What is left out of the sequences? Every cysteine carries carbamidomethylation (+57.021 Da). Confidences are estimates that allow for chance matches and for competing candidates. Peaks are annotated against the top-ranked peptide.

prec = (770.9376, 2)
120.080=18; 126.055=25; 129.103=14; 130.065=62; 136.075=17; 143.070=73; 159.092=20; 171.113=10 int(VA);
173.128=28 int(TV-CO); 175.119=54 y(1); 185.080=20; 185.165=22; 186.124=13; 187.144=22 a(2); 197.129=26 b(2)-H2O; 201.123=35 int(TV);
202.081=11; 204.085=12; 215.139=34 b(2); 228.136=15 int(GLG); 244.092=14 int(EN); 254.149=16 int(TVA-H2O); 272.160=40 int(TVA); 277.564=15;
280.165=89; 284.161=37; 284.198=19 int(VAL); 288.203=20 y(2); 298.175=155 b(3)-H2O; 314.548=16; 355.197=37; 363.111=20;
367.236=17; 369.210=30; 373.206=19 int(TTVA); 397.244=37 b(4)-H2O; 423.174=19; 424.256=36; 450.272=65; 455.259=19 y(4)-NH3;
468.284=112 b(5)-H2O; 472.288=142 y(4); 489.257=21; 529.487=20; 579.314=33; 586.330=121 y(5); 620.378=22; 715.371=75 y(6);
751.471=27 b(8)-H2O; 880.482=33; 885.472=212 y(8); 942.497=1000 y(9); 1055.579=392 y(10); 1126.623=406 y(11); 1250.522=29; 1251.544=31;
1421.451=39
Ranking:
1. LTTVALGLGENPSLR - firm
PTMs: none | Chemical formula: C67H117N19O22 | Share of listed intensity explained: 77% | Bond coverage: 10 of 14 | From protein: Transmembrane emp24 domain-containing protein, putative (PF3D7_0422100, Q8IFP5) | Protein positions: 293-307 | Taxon: Plasmodium falciparum | Observed mass: 1539.861 Da

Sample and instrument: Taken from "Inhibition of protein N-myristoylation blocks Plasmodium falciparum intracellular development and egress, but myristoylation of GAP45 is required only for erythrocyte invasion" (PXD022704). The sample is from Plasmodium falciparum 3D7. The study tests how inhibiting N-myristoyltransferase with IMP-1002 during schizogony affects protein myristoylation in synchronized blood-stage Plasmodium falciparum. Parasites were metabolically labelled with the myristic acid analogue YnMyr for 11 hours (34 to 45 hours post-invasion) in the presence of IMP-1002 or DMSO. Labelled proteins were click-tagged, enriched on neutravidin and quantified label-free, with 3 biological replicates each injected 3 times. Proteins were proteolysed with trypsin. The data come from Q Exactive.